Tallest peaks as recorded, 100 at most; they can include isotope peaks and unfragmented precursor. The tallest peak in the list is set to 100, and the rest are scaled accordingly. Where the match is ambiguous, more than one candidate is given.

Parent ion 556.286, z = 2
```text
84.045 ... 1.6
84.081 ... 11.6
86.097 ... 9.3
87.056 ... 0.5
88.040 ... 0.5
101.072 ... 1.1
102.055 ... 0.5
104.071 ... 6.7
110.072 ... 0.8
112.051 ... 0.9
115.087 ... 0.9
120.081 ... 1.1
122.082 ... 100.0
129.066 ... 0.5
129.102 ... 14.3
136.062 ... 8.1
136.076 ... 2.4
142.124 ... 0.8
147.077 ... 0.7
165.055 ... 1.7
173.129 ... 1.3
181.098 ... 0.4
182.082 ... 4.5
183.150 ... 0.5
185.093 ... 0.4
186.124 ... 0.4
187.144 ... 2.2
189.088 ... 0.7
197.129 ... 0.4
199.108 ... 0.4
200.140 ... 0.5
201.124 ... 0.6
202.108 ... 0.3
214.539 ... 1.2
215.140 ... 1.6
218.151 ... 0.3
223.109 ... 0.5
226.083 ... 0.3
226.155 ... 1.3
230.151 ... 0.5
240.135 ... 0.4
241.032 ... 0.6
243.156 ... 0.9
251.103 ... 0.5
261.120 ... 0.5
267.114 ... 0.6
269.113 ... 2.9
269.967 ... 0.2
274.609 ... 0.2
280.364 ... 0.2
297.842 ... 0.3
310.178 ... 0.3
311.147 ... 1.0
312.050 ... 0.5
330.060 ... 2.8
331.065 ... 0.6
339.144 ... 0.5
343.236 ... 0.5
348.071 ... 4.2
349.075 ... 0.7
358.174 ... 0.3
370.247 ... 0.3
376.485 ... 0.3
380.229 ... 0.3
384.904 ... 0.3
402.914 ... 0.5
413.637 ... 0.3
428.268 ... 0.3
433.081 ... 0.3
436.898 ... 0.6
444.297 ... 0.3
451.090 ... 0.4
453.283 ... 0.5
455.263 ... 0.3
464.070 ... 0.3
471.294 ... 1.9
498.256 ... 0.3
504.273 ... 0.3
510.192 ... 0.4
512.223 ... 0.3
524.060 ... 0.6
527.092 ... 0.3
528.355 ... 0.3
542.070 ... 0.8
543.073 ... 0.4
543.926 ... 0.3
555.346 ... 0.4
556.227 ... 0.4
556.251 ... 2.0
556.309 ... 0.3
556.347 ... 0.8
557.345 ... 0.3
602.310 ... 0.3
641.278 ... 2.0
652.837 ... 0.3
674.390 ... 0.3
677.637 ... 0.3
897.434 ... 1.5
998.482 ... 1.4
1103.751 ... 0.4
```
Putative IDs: {"ITKQPSSTSY": 0.99}
PTMs: none | Chemical formula: C48H78N12O18 | Theoretical neutral mass: 1110.5557 Da | Backbone bonds with an ion: 6 of 9 | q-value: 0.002 | Protein match: Protein FAM135A (FAM135A, Q9P2D6) | Organism: Homo sapiens | Residues whose order the peaks leave open: P5-T8
Explained peaks: 84.08 Imm-K-NH3, 86.10 Imm-L/I, 182.08 y1, 269.11 y2, 136.08 Imm-Y, 187.14 a2, 641.28 y6, 471.29 b4, 215.14 b2, 84.05 Imm-Q-NH3, 897.43 y8, 998.48 y9, 101.07 Imm-Q, 343.24 b3, 453.28 b4-H2O, 251.10 y2-H2O, 197.13 b2-H2O

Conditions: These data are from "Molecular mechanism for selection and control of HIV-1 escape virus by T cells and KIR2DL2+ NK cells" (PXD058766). Species in the dataset: Homo sapiens and Human immunodeficiency virus 1. Conditions of this sample: strain: CD4.221-C*12:02; material: B lymphoblastoid cells; treatment: HIV-1 NL4-3 PolV472A infection; genotype: virus Pol V472A mutant; time: 3 days post infection; extract: HLA class I peptides (W6/32 immunoprecipitation); fraction: odd fraction pool. The workflow contained no protease digestion step. Instrument = Q Exactive HF.